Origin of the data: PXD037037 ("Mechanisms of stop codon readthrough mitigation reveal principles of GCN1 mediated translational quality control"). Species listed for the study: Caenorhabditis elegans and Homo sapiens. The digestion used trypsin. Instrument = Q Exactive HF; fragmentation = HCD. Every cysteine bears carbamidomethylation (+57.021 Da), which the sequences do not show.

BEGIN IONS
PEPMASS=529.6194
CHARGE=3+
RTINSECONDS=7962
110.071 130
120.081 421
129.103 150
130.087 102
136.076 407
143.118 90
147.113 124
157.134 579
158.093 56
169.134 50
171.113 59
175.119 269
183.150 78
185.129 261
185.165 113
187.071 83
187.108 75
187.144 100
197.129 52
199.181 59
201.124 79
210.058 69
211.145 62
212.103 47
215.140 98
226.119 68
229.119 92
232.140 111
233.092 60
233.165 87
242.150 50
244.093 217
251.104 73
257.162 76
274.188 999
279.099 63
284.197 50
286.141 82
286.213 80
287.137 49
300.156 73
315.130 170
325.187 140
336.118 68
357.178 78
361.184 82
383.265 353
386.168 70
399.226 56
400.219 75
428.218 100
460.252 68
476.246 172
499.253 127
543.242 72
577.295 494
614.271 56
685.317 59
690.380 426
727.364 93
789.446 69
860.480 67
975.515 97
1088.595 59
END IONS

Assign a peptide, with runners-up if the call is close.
{"AIADGAIDAVITSDVR": "99%"}

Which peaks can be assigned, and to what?
AV-CO internal at 143.118, a2 at 157.134, y1-NH3 at 158.093, AV internal at 171.113, y1 at 175.119, b2 at 185.129, AD internal at 187.071, IT-CO internal at 187.144, IT-H2O internal at 197.129, ID-CO internal at 201.124, IT internal at 215.140, ID internal at 229.119, GAI internal at 242.150, ADG internal at 244.093, y2-NH3 at 257.162, y2 at 274.188, AVI internal at 284.197, DAV internal at 286.141, IAD internal at 300.156, ADGA internal at 315.130, IADG internal at 357.178, IDAV internal at 399.226, a5 at 400.219, b5 at 428.218, y4 at 476.246, b6 at 499.253, y5 at 577.295, y6 at 690.380, b8 at 727.364, y7 at 789.446, y8 at 860.480, y9 at 975.515, y10 at 1088.595

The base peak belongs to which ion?
For m/z 274.188, the assignment is y2: the last 2 residues (VR), charge 1+.